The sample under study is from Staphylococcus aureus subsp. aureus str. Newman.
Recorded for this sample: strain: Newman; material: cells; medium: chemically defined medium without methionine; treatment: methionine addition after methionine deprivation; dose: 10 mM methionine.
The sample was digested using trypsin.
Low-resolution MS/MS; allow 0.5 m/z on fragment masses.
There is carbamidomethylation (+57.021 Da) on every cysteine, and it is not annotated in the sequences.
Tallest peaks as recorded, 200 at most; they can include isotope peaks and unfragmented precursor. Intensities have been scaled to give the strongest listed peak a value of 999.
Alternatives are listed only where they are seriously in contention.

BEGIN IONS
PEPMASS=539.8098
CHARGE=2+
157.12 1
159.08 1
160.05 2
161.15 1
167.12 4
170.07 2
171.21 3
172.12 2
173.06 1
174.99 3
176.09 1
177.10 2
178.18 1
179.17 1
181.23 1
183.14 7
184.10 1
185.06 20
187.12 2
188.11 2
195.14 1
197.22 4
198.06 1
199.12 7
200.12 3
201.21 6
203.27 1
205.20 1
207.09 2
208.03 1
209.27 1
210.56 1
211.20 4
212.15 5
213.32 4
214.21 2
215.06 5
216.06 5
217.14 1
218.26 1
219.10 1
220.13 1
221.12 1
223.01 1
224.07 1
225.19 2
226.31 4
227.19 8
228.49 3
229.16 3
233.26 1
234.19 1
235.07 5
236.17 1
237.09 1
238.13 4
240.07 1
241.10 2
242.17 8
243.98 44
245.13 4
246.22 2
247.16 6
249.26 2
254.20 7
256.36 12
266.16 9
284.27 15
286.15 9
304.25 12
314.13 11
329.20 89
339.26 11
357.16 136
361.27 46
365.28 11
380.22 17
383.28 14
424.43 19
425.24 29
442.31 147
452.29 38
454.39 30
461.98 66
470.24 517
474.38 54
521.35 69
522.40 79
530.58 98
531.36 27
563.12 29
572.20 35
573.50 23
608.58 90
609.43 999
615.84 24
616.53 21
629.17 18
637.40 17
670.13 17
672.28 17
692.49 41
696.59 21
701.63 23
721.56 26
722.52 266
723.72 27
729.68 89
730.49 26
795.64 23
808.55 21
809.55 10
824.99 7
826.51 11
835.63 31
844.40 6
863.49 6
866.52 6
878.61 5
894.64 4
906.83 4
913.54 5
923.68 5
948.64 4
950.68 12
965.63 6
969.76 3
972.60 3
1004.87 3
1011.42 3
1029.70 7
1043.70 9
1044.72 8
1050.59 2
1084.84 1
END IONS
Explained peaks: 609.43: y5+, 722.52: y6+ +I, 835.63: y7+ +I, 243.98: b3+ +AGD, 357.16: b4+ +I, 470.24: b5+ +I, 696.59: b7+ +PE, 795.64: b8+ +V, 452.29: b5-H2O+, 329.20: a4+, 442.31: a5+, 530.58: prec-H2O++, 723.72: y6+ M+1
Putative IDs:
  AGDIIPEVVR[Label:13C(6)15N(4)] 99%
Chemical formula: C41[13C]6H81N9[15N]4O15; Calculated mass: 1077.6058 Da; Mass error: -0.7 ppm; Intensity explained: 64%; Source protein: DNA ligase (ligA, A6QID2); Organism: Staphylococcus aureus; Neutral mass: 1077.605 Da; Order not shown by the fragments: A1-D3, P6-E7, V9-R10